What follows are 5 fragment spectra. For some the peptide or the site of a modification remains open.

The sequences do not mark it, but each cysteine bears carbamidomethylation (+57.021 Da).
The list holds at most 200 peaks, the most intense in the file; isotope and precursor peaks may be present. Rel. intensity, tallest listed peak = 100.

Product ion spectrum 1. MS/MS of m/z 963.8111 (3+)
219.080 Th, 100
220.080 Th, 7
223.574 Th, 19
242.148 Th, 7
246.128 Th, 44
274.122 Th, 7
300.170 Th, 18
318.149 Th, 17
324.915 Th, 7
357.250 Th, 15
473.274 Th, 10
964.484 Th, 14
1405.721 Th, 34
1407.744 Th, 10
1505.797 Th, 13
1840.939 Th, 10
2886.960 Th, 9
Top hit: SMVSSGTGMLVGFMVGDMDATVKELKAK, probability 0.60
Annotated peaks: y13 at 1405.721, b2 at 219.080, b3 at 318.149

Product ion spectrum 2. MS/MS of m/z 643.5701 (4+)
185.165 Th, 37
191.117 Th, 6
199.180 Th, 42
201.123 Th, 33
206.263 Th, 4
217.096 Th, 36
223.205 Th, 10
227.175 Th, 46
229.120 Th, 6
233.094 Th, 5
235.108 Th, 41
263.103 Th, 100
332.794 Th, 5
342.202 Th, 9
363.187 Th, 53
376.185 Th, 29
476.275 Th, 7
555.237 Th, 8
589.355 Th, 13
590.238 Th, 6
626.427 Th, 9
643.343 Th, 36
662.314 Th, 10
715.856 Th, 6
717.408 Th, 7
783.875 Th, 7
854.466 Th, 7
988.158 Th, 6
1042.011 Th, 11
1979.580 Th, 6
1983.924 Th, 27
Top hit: FDILVTMNAHSLDEMHQLISEK, probability 0.90
Annotated peaks: y3 at 363.187, y4 at 476.275, y5 at 589.355, y6 at 717.408, y7 at 854.466, y13++ at 783.875, y17 at 1983.924, y18++ at 1042.011, b2 at 263.103, b3 at 376.185, a2 at 235.108, int. IL-CO at 199.180, int. VT at 201.123, int. IL at 227.175, int. DI at 229.120, int. TM at 233.094, int. DIL at 342.202

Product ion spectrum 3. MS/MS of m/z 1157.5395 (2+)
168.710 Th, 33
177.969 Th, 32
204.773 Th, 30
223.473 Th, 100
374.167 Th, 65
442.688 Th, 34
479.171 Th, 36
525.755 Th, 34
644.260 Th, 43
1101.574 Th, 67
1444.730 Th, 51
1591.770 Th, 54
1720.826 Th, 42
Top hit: YGEPFEFIDDVEVLDELER, probability 0.60
Annotated peaks: y9 at 1101.574, y12 at 1444.730, y13 at 1591.770, y14 at 1720.826

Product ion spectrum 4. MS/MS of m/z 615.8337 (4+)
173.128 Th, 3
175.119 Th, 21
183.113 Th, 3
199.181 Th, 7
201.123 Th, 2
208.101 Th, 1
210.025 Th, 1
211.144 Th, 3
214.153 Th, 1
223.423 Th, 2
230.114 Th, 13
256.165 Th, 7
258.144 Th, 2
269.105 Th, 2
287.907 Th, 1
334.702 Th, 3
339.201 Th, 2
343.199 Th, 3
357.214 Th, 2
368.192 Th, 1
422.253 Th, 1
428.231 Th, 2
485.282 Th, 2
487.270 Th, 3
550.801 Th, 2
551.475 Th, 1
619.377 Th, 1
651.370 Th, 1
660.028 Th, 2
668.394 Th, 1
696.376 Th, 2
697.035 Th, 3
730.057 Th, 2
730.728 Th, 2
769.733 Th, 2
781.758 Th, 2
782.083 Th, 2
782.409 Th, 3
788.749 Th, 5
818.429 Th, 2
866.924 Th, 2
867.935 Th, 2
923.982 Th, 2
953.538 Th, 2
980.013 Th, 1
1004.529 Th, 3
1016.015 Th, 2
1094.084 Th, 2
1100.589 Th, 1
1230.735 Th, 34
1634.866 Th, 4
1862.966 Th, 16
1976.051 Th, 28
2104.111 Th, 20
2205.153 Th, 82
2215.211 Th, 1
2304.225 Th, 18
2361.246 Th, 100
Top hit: VGVTQLLDRTNYMSTISHLRR, probability 0.99
Annotated peaks: y1 at 175.119, y5 at 668.394, y5++ at 334.702, y8++ at 485.282, y9 at 1100.589, y9++ at 550.801, y13 at 1634.866, y15 at 1862.966, y16 at 1976.051, y17 at 2104.111, y18 at 2205.153, y19 at 2304.225, y20 at 2361.246, b3 at 256.165, b4 at 357.214, y5-NH3 at 651.370, y14-NH3++ at 866.924, y16-NH3++ at 980.013, y18-H2O++ at 1094.084, b4-H2O at 339.201, int. VT-CO at 173.128, int. VT-H2O at 183.113, int. VT at 201.123, int. TQ at 230.114, int. GVT at 258.144, int. TQL at 343.199

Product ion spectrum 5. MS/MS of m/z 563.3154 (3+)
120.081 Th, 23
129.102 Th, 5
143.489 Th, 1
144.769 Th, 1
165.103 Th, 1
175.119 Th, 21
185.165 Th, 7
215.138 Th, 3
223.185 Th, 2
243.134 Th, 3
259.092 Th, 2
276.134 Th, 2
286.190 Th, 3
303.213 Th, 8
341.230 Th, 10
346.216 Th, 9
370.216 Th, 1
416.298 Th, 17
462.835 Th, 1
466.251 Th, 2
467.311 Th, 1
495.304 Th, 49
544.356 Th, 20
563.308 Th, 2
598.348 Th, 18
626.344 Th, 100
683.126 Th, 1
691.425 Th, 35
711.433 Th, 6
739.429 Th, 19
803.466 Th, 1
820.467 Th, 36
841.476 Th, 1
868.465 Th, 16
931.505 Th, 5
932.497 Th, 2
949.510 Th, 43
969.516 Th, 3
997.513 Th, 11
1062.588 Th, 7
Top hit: RIAPGMLEEFQIKR, probability 0.99
Annotated peaks: y1 at 175.119, y2 at 303.213, y3 at 416.298, y4 at 544.356, y5 at 691.425, y5++ at 346.216, y6 at 820.467, y7 at 949.510, y8 at 1062.588, b3 at 341.230, b5 at 495.304, b6 at 626.344, b7 at 739.429, b7++ at 370.216, b8 at 868.465, b9 at 997.513, y2-NH3 at 286.190, y7-H2O at 931.505, y7-H2O++ at 466.251, a5 at 467.311, a6 at 598.348, a7 at 711.433, a9 at 969.516, int. LE-CO at 215.138, int. LE at 243.134, int. EE at 259.092, int. FQ at 276.134, imm F at 120.081

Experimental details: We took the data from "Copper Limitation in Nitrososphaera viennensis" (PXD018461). Material from Nitrososphaera viennensis EN76 was analysed. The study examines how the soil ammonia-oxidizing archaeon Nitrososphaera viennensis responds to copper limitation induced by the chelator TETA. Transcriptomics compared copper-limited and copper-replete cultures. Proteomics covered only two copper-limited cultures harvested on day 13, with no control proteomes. Proteins were digested with trypsin. Analysis was carried out on Q Exactive Plus. The software merged each recognised isotope cluster into one peak at charge 1.